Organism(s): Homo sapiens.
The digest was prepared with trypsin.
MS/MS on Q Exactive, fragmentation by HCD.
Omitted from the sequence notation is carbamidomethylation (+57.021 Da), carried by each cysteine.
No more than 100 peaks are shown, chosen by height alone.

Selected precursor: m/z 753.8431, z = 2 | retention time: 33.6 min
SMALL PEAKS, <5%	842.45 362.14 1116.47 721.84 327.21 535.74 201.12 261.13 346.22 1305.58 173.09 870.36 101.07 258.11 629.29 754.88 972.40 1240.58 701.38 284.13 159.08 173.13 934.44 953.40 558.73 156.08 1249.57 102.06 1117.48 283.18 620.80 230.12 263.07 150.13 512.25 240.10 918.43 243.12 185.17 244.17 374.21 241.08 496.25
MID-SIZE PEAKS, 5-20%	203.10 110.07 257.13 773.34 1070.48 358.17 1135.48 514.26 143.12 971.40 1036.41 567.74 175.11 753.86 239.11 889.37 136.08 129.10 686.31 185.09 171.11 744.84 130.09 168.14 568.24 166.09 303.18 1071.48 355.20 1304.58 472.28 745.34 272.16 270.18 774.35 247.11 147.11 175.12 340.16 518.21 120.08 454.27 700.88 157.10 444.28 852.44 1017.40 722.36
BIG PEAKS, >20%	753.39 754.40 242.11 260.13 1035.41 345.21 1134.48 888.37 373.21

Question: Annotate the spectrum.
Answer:
- 257.13: y2
- 358.17: y3
- 514.26: y5
- 629.29: y6
- 686.31: y7
- 773.34: y8
- 888.37: y9
- 1035.41: y10
- 518.21: y10++
- 1134.48: y11
- 567.74: y11++
- 1304.58: y13
- 203.10: b2
- 260.13: b3
- 373.21: b4
- 472.28: b5
- 102.06: y1-H2O
- 239.11: y2-H2O
- 340.16: y3-H2O
- 496.25: y5-H2O
- 870.36: y9-H2O
- 971.40: y10-CH4SO
- 1017.40: y10-H2O
- 1070.48: y11-CH4SO
- 1116.47: y11-H2O
- 535.74: y11-CH4SO++
- 558.73: y11-H2O++
- 1240.58: y13-CH4SO
- 185.09: b2-H2O
- 242.11: b3-H2O
- 355.20: b4-H2O
- 454.27: b5-H2O
- 175.11: a2
- 345.21: a4
- 444.28: a5
- 721.84: prec-CH4SO++
- 744.84: prec-H2O++
- 129.10: internal GV-CO
- 143.12: internal GI-CO
- 157.10: internal GV
- 159.08: internal TG
- 171.11: internal GI
- 173.13: internal VT-CO
- 201.12: internal VT
- 247.11: internal VM(ox)
- 263.07: internal M(ox)D
- 270.18: internal GIV
- 272.16: internal TGI
- 362.14: internal VM(ox)D
- 110.07: imm H
- 243.12: b3-H2O M+1
- 261.13: b3 M+1
- 346.22: a4 M+1
- 374.21: b4 M+1
- 568.24: y11++ M+1
- 745.34: prec-H2O++ M+1
- 774.35: y8 M+1
- 889.37: y9 M+1
- 1036.41: y10 M+1
- 1071.48: y11-CH4SO M+1
- 1117.48: y11-H2O M+1
- 1135.48: y11 M+1
- 1305.58: y13 M+1

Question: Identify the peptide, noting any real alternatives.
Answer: TTGIVM(ox)DSGDGVTHT
Probability correct: 99%

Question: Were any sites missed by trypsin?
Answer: There are none.

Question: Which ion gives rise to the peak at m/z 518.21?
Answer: m/z 518.21 is assigned as y10++, that is, the last 10 residues (MDSGDGVTHT), charge 2+.